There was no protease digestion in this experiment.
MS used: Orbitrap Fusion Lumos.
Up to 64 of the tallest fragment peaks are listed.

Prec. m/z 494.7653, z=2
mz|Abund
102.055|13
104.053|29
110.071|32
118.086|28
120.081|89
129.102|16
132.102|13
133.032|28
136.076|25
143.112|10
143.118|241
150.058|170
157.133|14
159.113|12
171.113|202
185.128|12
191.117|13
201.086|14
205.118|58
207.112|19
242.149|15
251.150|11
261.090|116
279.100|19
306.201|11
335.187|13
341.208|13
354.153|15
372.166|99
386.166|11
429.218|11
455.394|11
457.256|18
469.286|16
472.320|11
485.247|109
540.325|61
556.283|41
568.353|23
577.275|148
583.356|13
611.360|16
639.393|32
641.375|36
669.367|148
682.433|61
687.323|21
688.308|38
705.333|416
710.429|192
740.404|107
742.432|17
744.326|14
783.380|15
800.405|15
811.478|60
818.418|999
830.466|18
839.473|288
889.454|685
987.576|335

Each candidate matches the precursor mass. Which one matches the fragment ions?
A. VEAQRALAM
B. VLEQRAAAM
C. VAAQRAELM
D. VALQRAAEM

D - VALQRAAEM. Counting the matched b and y ions gives 3 for A, 3 for B, 6 for C and 11 for D.

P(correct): 99%
Fragment assignments: y1 (150.06), y2 (279.10), y5 (577.28), y6 (705.33), y7 (818.42), y8 (889.45), b2 (171.11), b5 (568.35), b6 (639.39), b7 (710.43), b8 (839.47), y2-18 (261.09), y6-18 (687.32), y6-17 (688.31), y7-18 (800.41), a2 (143.12), a7 (682.43), a8 (811.48), int(AL-28) (157.13), int(AL) (185.13), int(AE) (201.09), int(LQ) (242.15), int(ALQR) (469.29), E immonium (102.06), M immonium (104.05)